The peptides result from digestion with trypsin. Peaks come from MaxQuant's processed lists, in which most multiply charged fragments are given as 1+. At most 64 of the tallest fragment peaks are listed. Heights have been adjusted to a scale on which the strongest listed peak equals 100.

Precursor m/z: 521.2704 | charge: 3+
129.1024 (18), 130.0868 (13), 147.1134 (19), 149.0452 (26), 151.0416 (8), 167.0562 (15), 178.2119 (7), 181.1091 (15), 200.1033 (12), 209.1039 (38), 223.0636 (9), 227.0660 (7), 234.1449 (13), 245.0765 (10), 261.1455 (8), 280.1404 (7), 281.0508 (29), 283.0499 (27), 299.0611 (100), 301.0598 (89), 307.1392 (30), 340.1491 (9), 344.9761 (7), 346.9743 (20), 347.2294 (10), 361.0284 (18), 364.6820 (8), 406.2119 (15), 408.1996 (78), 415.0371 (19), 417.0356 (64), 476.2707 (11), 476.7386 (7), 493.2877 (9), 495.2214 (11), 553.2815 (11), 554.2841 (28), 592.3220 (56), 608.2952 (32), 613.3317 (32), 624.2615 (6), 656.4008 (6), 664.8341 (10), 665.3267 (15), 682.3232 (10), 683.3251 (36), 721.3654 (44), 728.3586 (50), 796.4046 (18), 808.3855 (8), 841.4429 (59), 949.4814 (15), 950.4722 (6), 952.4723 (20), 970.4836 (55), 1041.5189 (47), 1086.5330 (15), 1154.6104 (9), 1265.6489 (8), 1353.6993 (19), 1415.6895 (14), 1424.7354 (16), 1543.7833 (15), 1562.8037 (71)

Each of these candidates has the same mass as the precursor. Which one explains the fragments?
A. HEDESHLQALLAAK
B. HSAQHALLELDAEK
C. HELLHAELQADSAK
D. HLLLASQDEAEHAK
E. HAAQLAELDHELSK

HAAQLAELDHELSK, labeled E.

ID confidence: 99%
Matched peaks:
y1: 147.11
y2: 234.14
y3: 347.23
y4: 476.27
y5: 613.33
y6: 728.36
y6²⁺: 364.68
y7: 841.44
y8: 970.48
y9: 1041.52
y10: 1154.61
y12: 1353.70
y13: 1424.74
b2: 209.10
b3: 280.14
b4: 408.20
b5²⁺: 261.15
b6: 592.32
b7: 721.37
b9: 949.48
b10: 1086.53
b11²⁺: 608.30
b12²⁺: 664.83
b13: 1415.69
y1-H2O: 129.10
y1-NH3: 130.09
y8-H2O: 952.47
y8-H2O²⁺: 476.74
y11-NH3: 1265.65
a2: 181.11
internal AQ: 200.10
internal ELDH: 495.22